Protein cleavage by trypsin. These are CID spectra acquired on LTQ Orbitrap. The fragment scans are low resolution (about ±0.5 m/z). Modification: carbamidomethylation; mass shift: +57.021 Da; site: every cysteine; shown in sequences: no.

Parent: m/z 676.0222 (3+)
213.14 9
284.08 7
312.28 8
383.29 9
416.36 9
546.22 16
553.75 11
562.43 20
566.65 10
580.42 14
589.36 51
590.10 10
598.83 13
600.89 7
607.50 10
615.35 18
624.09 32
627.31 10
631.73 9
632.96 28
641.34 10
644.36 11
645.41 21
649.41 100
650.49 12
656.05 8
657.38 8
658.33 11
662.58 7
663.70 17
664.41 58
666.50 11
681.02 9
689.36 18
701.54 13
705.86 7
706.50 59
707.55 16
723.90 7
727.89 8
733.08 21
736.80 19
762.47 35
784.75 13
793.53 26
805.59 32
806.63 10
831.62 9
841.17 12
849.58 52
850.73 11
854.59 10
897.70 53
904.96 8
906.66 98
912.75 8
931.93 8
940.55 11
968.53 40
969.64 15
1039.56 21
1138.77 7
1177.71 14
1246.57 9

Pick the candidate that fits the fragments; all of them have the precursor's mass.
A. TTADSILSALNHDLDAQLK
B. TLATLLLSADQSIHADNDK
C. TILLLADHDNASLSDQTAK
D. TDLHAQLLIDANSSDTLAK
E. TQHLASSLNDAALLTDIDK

C, TILLLADHDNASLSDQTAK. Ion matches (b and y): 5 for A, 7 for B, 17 for C, 6 for D and 2 for E.

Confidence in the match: almost certain
Fragment assignments: 562.43 is y5+, 649.41 is y6+, 762.47 is y7+, 849.58 is y8+, 701.54 is y13++, 736.80 is y14++, 793.53 is y15++, 906.66 is y17++, 553.75 is b10++, 1177.71 is b11+, 589.36 is b11++, 632.96 is b12++, 689.36 is b13++, 733.08 is b14++, 854.59 is b16++, 904.96 is b17++, 940.55 is b18++, 727.89 is y14-H2O++, 841.17 is y16-H2O++, 897.70 is y17-H2O++, 607.50 is b6-H2O+, 580.42 is b11-H2O++, 624.09 is b12-H2O++, 723.90 is b14-H2O++, 650.49 is y6+ isotope, 850.73 is y8+ isotope